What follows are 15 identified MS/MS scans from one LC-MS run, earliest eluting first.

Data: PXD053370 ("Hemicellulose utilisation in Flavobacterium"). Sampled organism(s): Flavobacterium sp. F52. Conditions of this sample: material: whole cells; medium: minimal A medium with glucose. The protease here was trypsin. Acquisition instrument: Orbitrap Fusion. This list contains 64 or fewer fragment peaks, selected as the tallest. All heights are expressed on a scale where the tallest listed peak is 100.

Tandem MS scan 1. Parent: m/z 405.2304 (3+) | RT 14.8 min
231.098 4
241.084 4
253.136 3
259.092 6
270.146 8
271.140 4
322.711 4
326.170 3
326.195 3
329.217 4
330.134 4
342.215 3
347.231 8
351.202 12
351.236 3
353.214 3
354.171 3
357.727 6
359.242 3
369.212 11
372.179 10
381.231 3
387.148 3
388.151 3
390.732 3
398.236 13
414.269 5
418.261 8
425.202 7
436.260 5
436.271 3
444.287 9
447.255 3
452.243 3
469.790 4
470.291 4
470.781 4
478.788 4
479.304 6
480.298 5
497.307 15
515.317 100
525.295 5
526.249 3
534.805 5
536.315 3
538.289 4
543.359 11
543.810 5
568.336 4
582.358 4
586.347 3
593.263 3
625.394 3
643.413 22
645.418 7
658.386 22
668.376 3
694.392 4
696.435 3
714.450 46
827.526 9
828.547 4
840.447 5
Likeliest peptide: GAEELAKPATVK
Posterior probability: 0.99
PTMs: none
Error: -1.7 ppm
Bond coverage: 7 of 11
Fragment matches:
* 515.317 = y5
* 714.450 = y7
* 643.413 = y6
* 497.307 = y5-H2O
* 398.236 = int. KPAT
* 369.212 = int. PATV
* 827.526 = y8
* 347.231 = y3
* 270.146 = int. PAT
* 418.261 = y4
* 259.092 = int. EE
* 357.727 = y7^2
* 534.805 = y10-NH3^2
* 414.269 = y8^2
* 329.217 = y3-H2O
* 470.291 = y9-H2O^2 13C
* 469.790 = y9-H2O^2
* 478.788 = y9^2
* 231.098 = int. EE-CO
* 696.435 = y7-H2O
* 625.394 = y6-H2O
* 387.148 = b4

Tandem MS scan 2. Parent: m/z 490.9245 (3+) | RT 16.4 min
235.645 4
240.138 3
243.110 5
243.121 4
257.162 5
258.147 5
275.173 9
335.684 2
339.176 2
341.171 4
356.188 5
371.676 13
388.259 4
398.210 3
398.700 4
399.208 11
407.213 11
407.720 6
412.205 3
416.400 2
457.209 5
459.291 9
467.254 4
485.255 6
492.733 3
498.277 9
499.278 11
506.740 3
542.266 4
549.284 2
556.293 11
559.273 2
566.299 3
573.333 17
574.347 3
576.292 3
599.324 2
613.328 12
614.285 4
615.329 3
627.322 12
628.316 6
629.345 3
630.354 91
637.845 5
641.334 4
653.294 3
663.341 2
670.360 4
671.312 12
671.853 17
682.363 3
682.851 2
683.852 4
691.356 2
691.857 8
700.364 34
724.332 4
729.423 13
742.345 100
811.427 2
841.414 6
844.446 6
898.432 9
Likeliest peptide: AGNRVEDVGNAIQK
Posterior probability: 0.99
PTMs: none
Error: -4.7 ppm
Bond coverage: 12 of 13
Fragment matches:
* 742.345 = b7
* 630.354 = y6
* 700.364 = y13^2
* 671.853 = y12^2
* 573.333 = y5
* 371.676 = b7^2
* 729.423 = y7
* 613.328 = y6-NH3
* 627.322 = b6
* 399.208 = b4
* 898.432 = b9
* 498.277 = b5
* 275.173 = y2
* 459.291 = y4
* 691.857 = y13-NH3^2
* 844.446 = y8
* 485.255 = prec-NH3^3
* 841.414 = b8
* 258.147 = y2-NH3
* 257.162 = y2-H2O
* 243.110 = b3
* 388.259 = y3
* 542.266 = b11^2
* 724.332 = b7-H2O
* 506.740 = b10^2
* 412.205 = b8-H2O^2
* 691.356 = y13-H2O^2
* 663.341 = y12-NH3^2
* 599.324 = a6

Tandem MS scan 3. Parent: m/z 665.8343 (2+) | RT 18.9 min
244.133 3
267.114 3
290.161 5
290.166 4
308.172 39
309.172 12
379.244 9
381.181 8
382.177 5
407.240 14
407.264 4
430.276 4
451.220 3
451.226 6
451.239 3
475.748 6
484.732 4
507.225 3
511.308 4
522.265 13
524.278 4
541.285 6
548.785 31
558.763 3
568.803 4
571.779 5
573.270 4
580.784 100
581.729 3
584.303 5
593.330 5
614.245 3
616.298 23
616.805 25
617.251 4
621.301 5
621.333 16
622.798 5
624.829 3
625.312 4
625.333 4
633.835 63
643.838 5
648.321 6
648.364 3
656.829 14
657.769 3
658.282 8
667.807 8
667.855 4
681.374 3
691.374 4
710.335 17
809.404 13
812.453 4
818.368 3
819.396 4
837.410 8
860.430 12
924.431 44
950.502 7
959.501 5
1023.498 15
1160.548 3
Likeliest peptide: VAHVDVSEIM(ox)SK
Posterior probability: 0.99
PTMs: oxidation on M10
Error: -4.4 ppm
Bond coverage: 8 of 11
Fragment matches:
* 580.784 = y10^2
* 633.835 = prec-CH4SO^2
* 924.431 = y8
* 308.172 = b3
* 548.785 = y10-CH4SO^2
* 616.805 = y11^2 13C
* 616.298 = y11^2
* 710.335 = y6
* 621.333 = b6
* 1023.498 = y9
* 656.829 = prec-H2O^2
* 407.240 = b4
* 522.265 = b5
* 809.404 = y7
* 860.430 = y8-CH4SO
* 379.244 = a4
* 381.181 = y3
* 837.410 = b8
* 950.502 = b9
* 451.226 = int. HVDV
* 475.748 = b9^2
* 571.779 = y10-H2O^2
* 584.303 = y11-CH4SO^2
* 959.501 = y9-CH4SO
* 290.161 = b3-H2O
* 819.396 = b8-H2O
* 1160.548 = y10

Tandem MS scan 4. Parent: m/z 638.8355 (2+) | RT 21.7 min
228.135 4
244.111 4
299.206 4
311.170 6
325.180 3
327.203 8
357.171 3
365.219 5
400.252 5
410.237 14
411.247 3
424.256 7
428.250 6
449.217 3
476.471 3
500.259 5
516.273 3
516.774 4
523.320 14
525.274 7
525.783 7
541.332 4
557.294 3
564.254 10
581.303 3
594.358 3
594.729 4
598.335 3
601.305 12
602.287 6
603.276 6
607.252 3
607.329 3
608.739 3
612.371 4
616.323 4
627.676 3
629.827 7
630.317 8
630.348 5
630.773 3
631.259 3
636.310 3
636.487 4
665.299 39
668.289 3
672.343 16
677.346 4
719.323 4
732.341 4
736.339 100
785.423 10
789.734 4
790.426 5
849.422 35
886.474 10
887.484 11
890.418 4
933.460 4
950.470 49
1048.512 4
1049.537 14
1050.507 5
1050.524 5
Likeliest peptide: AGVVTIATNM(ox)AGR
Posterior probability: 0.99
PTMs: oxidation on M10
Error: -3.2 ppm
Bond coverage: 6 of 12
Fragment matches:
* 736.339 = y7
* 950.470 = y9
* 665.299 = y6
* 849.422 = y8
* 672.343 = y7-CH4SO
* 523.320 = b6-H2O
* 410.237 = b5-H2O
* 1049.537 = y10
* 601.305 = y6-CH4SO
* 887.484 = y9-CH4SO 13C
* 785.423 = y8-CH4SO
* 564.254 = y5
* 886.474 = y9-CH4SO
* 630.317 = prec-NH3^2
* 327.203 = b4
* 629.827 = prec-H2O^2
* 525.274 = y10^2
* 428.250 = b5
* 500.259 = y5-CH4SO
* 400.252 = a5
* 612.371 = b7
* 228.135 = b3
* 516.774 = y10-H2O^2 13C
* 541.332 = b6
* 299.206 = a4
* 516.273 = y10-H2O^2
* 594.358 = b7-H2O

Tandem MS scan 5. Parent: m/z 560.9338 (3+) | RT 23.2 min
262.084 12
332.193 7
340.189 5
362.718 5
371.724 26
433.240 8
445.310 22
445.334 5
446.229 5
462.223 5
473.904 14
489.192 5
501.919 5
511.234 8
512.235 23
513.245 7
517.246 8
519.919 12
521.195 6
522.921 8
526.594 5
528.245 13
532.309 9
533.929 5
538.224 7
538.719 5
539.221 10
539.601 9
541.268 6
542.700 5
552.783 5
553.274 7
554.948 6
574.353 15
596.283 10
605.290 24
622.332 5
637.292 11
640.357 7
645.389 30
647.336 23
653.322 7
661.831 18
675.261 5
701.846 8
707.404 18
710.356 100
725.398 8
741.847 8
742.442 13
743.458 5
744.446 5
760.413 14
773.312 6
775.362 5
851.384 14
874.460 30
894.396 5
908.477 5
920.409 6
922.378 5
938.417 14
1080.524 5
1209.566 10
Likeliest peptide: NM(ox)PLEGDSNFDGLKK
Posterior probability: 0.99
PTMs: oxidation on M2
Error: -1.7 ppm
Bond coverage: 8 of 14
Fragment matches:
* 710.356 = y13^2
* 605.290 = y11^2
* 512.235 = int. PLEGD
* 445.310 = y4
* 707.404 = y6
* 661.831 = y12^2
* 473.904 = y13^3
* 262.084 = b2
* 596.283 = y11-H2O^2
* 1209.566 = y11
* 539.601 = prec-CH4SO^3
* 522.921 = y14^3
* 701.846 = y13-NH3^2
* 653.322 = y12-NH3^2
* 773.312 = b7
* 775.362 = y14-NH3^2
* 446.229 = y8-NH3^2
* 1080.524 = y10
* 908.477 = y8

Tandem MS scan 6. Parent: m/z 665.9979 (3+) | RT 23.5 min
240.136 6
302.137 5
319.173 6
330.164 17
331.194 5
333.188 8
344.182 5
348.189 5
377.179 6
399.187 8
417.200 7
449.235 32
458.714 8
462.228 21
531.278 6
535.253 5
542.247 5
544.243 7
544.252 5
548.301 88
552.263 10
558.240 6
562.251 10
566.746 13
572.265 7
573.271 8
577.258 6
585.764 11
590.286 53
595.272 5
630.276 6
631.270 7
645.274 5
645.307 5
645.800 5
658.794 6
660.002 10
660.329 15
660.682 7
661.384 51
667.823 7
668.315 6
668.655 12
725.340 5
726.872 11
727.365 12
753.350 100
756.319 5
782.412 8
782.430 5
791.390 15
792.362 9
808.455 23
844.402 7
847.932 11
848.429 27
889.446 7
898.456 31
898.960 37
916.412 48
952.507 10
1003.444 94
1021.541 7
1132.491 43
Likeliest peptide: AETIDKQEDGTFIVTSNK
Posterior probability: 0.95
PTMs: none
Error: -3.9 ppm
Bond coverage: 9 of 17
Fragment matches:
* 548.301 = y5
* 661.384 = y6
* 898.960 = y16^2 13C
* 449.235 = y4
* 898.456 = y16^2
* 808.455 = y7
* 660.329 = prec-NH3^3
* 791.390 = y14^2
* 847.932 = y15^2
* 585.764 = b11-H2O^2
* 660.002 = prec-H2O^3
* 889.446 = y16-H2O^2
* 668.315 = b12^2
* 531.278 = y5-NH3
* 544.252 = b10^2
* 348.189 = y3
* 302.137 = b3
* 344.182 = int. ETI
* 535.253 = b10-H2O^2
* 331.194 = y6^2
Looks chimeric with: SLESYYQETGR, 2+, precursor 666.81. Ions: b3 330.164, y3 333.188, b4 417.200, y4 462.228, y5 590.286, y6 753.350, y7 916.412, y8 1003.444, y9 1132.491

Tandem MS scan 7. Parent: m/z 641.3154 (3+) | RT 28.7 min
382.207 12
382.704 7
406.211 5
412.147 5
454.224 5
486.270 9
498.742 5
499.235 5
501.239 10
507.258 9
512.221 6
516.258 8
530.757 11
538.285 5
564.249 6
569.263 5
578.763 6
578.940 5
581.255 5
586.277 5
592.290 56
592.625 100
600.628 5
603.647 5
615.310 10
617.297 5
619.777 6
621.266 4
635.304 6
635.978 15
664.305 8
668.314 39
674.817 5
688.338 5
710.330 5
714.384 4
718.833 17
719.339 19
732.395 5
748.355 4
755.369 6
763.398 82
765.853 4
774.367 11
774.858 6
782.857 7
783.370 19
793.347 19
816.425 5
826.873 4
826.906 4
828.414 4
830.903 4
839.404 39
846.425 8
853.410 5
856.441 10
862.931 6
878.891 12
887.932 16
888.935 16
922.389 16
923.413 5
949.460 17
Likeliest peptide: FPLQTPTSKEEYYYR
Posterior probability: 0.99
PTMs: none
Error: -0.7 ppm
Bond coverage: 11 of 14
Fragment matches:
* 592.625 = y14^3 13C
* 592.290 = y14^3
* 839.404 = y13^2
* 668.314 = y10^2
* 719.339 = y11^2 13C
* 793.347 = y5
* 718.833 = y11^2
* 922.389 = y6
* 887.932 = y14^2
* 501.239 = y3
* 486.270 = b4
* 664.305 = y4
* 782.857 = y12^2
* 635.304 = prec-H2O^3
* 619.777 = y9^2
* 710.330 = y11-NH3^2
* 569.263 = y8^2
* 830.903 = y13-NH3^2
Looks chimeric with: EFKVEVNQGEPQVEYK, 3+, precursor 641.65. Ions: y4 538.285, y6 763.398, b7 846.425, y8 949.460

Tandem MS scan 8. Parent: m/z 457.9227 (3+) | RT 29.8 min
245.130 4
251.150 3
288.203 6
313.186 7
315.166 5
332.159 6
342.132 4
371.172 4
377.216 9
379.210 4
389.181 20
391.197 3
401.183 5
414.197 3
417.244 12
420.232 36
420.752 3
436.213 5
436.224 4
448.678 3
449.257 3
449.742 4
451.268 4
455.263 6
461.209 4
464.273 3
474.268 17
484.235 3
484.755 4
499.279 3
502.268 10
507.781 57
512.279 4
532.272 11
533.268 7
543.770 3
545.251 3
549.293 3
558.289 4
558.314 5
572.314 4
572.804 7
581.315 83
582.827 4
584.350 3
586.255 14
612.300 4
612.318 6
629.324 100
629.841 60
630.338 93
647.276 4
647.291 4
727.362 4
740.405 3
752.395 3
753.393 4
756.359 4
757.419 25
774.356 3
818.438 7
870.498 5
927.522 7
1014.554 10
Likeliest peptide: IPFSGIKPDEIR
Posterior probability: 0.99
PTMs: none
Error: -6.9 ppm
Bond coverage: 10 of 11
Fragment matches:
* 629.324 = y5
* 630.338 = y11^2 13C
* 581.315 = y10^2
* 629.841 = y11^2
* 507.781 = y9^2
* 420.232 = y11^3
* 757.419 = y6
* 389.181 = int. PFSG
* 474.268 = a5
* 417.244 = y3
* 532.272 = y4
* 502.268 = b5
* 1014.554 = y9
* 927.522 = y8
* 572.804 = y10-NH3^2
* 455.263 = y8-H2O^2
* 332.159 = int. PFS
* 288.203 = y2
* 870.498 = y7
* 315.166 = y5^2
* 245.130 = int. PF
* 572.314 = y10-H2O^2
* 379.210 = y6^2
* 612.300 = y5-NH3
* 420.752 = b8^2

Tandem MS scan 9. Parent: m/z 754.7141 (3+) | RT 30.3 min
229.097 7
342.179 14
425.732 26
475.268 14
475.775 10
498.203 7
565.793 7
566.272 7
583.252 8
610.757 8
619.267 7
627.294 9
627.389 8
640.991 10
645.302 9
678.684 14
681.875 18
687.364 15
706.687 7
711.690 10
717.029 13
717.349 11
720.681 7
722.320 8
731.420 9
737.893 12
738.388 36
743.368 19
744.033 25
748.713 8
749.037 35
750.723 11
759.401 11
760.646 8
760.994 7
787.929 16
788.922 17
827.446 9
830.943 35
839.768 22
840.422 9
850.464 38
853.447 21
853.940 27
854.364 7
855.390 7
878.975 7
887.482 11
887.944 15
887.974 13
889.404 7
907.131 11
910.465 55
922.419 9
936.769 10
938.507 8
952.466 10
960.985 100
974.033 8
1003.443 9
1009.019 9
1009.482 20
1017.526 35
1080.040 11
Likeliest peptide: NNLTNQDVDWLVPHQANKR
Posterior probability: 0.90
PTMs: none
Error: -4.3 ppm
Bond coverage: 7 of 18
Fragment matches:
* 960.985 = y16^2
* 910.465 = y15^2
* 850.464 = y7
* 749.037 = prec-NH3^3
* 1017.526 = y17^2
* 425.732 = y7^2
* 853.447 = y14^2
* 887.944 = b15^2
* 475.268 = y8^2
* 342.179 = b3
* 678.684 = y17^3
* 640.991 = y16^3
* 952.466 = y16-NH3^2
* 1009.019 = y17-NH3^2
* 748.713 = prec-H2O^3
* 229.097 = b2

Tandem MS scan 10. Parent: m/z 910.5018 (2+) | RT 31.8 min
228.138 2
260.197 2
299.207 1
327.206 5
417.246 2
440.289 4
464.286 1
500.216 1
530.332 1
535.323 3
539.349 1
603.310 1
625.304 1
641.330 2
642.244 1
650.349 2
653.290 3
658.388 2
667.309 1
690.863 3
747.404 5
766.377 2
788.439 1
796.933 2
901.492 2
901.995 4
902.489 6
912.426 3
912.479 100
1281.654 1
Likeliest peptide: NLVIVGENSHVQIIER
Posterior probability: 0.90
PTMs: none
Error: -3.4 ppm
Bond coverage: 7 of 15
Fragment matches:
* 327.206 = b3
* 747.404 = y13^2
* 440.289 = b4
* 901.995 = prec-NH3^2
* 690.863 = y12^2
* 641.330 = y11^2
* 228.138 = b2
* 796.933 = y14^2
* 658.388 = y5
* 901.492 = prec-H2O^2
* 417.246 = y3
* 539.349 = b5
* 1281.654 = y11
* 530.332 = y4
* 788.439 = y14-NH3^2
* 299.207 = a3

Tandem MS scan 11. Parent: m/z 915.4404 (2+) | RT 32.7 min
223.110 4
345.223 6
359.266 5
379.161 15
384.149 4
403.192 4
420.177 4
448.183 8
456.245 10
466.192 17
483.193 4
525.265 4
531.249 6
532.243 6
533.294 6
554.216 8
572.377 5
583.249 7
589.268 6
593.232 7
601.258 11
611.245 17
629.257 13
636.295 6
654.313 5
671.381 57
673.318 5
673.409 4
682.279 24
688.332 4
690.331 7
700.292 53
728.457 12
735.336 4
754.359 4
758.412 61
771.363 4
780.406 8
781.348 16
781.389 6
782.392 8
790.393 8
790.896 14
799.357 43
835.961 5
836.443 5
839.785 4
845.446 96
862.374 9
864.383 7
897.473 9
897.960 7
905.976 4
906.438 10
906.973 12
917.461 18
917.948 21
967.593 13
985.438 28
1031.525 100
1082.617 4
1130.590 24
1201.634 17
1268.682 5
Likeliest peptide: SYQSYAVWSSPTQVAR
Posterior probability: 0.99
PTMs: none
Error: -4.5 ppm
Bond coverage: 10 of 15
Fragment matches:
* 1031.525 = y9
* 845.446 = y8
* 758.412 = y7
* 671.381 = y6
* 700.292 = b6
* 799.357 = b7
* 985.438 = b8
* 682.279 = b6-H2O
* 1130.590 = y10
* 611.245 = b5-H2O
* 466.192 = b4
* 1201.634 = y11
* 781.348 = b7-H2O
* 379.161 = b3
* 790.896 = y14^2 13C
* 629.257 = b5
* 601.258 = a5
* 906.438 = prec-H2O^2
* 790.393 = y14^2
* 448.183 = b4-H2O
* 781.389 = y14-H2O^2
* 345.223 = y3
* 223.110 = a2
* 771.363 = a7

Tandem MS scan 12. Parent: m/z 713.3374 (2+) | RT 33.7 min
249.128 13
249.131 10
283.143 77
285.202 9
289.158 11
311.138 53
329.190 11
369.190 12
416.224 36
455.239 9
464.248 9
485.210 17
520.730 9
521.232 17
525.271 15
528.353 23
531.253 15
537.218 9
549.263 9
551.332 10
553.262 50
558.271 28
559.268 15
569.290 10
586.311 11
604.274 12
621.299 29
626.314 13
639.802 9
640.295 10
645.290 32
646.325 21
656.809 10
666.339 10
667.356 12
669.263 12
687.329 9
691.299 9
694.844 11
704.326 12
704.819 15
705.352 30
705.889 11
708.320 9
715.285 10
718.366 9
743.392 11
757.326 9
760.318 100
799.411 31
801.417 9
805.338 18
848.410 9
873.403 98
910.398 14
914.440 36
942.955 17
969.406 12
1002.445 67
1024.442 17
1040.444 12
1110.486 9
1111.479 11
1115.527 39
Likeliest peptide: FYLEIDNDSPGR
Posterior probability: 0.99
PTMs: none
Error: +2.1 ppm
Bond coverage: 9 of 11
Fragment matches:
* 760.318 = y7
* 873.403 = y8
* 283.143 = a2
* 1002.445 = y9
* 311.138 = b2
* 553.262 = b4
* 1115.527 = y10
* 416.224 = y4
* 645.290 = y6
* 558.271 = y10^2
* 525.271 = a4
* 531.253 = y5
* 704.819 = prec-NH3^2
* 704.326 = prec-H2O^2
* 329.190 = y3
* 666.339 = b5
* 639.802 = y11^2
* 549.263 = y10-H2O^2

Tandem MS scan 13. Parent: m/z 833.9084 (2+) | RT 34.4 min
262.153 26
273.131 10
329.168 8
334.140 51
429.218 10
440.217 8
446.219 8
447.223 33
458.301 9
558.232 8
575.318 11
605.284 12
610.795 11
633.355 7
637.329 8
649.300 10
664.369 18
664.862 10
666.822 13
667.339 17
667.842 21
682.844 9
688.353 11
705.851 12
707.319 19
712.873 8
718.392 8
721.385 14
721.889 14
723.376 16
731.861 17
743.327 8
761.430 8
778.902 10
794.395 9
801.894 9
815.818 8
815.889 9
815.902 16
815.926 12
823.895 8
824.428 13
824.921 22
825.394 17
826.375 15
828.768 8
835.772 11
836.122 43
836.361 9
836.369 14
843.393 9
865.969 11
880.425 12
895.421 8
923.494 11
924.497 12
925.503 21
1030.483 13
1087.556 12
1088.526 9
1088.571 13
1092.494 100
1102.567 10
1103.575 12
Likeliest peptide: GFELKPENDFLDSR
Posterior probability: 0.90
PTMs: none
Error: +1.4 ppm
Bond coverage: 6 of 13
Fragment matches:
* 1092.494 = y9
* 334.140 = b3
* 447.223 = b4
* 262.153 = y2
* 667.842 = y11^2 13C
* 825.394 = prec-NH3^2
* 731.861 = y12^2
* 667.339 = y11^2
* 1030.483 = b9
* 575.318 = b5
* 610.795 = y10^2
* 637.329 = y5

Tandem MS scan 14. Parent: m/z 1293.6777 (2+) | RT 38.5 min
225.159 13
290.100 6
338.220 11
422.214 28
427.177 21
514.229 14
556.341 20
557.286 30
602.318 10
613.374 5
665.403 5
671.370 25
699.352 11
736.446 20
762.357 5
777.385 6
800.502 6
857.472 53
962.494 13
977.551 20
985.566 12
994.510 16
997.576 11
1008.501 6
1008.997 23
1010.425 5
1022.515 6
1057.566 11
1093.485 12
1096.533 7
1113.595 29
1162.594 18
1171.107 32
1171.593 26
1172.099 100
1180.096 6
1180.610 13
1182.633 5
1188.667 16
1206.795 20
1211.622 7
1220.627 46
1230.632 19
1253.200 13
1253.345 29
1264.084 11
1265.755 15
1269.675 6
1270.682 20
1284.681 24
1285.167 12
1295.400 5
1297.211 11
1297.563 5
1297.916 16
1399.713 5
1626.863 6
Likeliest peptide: KVQLSDSVFAIEPNNHAVYLDVK
Posterior probability: 0.90
PTMs: none
Error: -3.1 ppm
Bond coverage: 9 of 22
Fragment matches:
* 857.472 = b8
* 1220.627 = b22^2
* 1171.107 = b21^2
* 1113.595 = b20^2
* 422.214 = int. NHAV
* 1171.593 = y21-NH3^2
* 671.370 = b6
* 1284.681 = prec-H2O^2
* 556.341 = b5
* 1162.594 = b21-NH3^2
* 1188.667 = b11
* 1285.167 = prec-NH3^2
* 338.220 = b3-H2O
* 1057.566 = b10-H2O
* 1211.622 = b22-H2O^2
* 290.100 = int. SDS
* 1180.096 = y21^2
* 1269.675 = y11

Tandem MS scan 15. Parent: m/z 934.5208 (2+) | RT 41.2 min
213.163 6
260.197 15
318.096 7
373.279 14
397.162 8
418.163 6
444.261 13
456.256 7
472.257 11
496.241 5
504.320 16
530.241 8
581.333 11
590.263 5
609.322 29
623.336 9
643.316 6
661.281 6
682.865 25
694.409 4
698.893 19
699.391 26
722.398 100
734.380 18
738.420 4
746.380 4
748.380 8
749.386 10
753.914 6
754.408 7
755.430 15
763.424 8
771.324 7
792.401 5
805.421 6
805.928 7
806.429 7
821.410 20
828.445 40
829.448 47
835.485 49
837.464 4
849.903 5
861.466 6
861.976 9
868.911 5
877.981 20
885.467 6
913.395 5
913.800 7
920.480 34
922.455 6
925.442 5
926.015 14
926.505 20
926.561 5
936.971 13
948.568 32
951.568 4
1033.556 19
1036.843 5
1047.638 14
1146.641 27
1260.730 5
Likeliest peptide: IVMQHLLIVSDDMIIK
Posterior probability: 0.99
PTMs: none
Error: -2.2 ppm
Bond coverage: 13 of 15
Fragment matches:
* 722.398 = b6
* 835.485 = b7
* 828.445 = y14^2
* 920.480 = y8
* 948.568 = b8
* 609.322 = b5
* 1146.641 = y10
* 699.391 = y12^2 13C
* 682.865 = b12^2
* 877.981 = y15^2
* 821.410 = y7
* 698.893 = y12^2
* 1033.556 = y9
* 734.380 = y6
* 504.320 = y4
* 260.197 = y2
* 373.279 = y3
* 926.015 = prec-NH3^2
* 1047.638 = b9
* 444.261 = a4
* 472.257 = b4
* 397.162 = int. MQH
* 748.380 = b13^2
* 318.096 = int. SDD
* 754.408 = y13-NH3^2
* 213.163 = b2
* 861.466 = b15^2
* 753.914 = y13-H2O^2
* 694.409 = a6